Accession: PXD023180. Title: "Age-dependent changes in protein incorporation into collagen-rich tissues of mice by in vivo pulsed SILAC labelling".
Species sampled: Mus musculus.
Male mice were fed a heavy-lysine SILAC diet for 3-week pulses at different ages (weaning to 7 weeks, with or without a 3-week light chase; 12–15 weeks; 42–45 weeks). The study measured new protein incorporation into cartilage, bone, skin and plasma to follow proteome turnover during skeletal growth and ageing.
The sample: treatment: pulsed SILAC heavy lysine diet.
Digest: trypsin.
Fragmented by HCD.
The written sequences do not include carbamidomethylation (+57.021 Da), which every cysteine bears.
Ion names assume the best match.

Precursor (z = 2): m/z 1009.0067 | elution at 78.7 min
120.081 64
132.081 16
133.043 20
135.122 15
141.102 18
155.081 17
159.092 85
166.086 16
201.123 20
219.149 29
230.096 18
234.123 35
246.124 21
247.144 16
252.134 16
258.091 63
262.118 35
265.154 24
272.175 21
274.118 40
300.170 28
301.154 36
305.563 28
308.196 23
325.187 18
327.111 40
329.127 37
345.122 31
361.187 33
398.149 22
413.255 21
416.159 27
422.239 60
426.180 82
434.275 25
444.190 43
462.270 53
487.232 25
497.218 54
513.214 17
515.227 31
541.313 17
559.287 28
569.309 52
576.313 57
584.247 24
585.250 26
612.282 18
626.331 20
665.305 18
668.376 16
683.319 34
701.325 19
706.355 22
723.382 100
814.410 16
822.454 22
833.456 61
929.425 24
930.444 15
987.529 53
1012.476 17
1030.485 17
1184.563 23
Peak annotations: F immonium 120.081, C(cam) immonium 133.043, a_2 141.102, y_1 166.086, y_2-H2O 247.144, int PGP 252.134, y_2 265.154, int PPI 308.196, int PIN 325.187, int PCS-H2O 327.111, b_3 329.127, int PCS 345.122, int NFV 361.187, b_4-H2O 398.149, b_4 416.159, int PPIN 422.239, int PCSV 444.190, int PGPPI 462.270, a_5 487.232, b_5-H2O 497.218, b_5 515.227, int PPINF 569.309, int PGPPIN 576.313, b_6-H2O 584.247, int PPINFV 668.376, b_7-H2O 683.319, b_7 701.325, b_8 814.410, y_7 833.456, y_9 987.529, b_10-H2O 1012.476, b_10 1030.485, b_12 1184.563
What it could be:
1. APCSVSVLDTPGPPINFVF, 99%
PTMs: only the fixed ones
Error: -1.9 ppm
Intensity explained: 52%
Bonds covered: 9 of 18
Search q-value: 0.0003
Protein match: Titin (Ttn, A2ASS6)
Position in protein: 16581-16599
Taxon: Mus musculus
Measured neutral mass: 2015.999 Da
Cleavage: one end was not made by the enzyme
Residues whose order the peaks leave open: A1-C3, S6-V7, D9-T10, P11-G12, P13-F17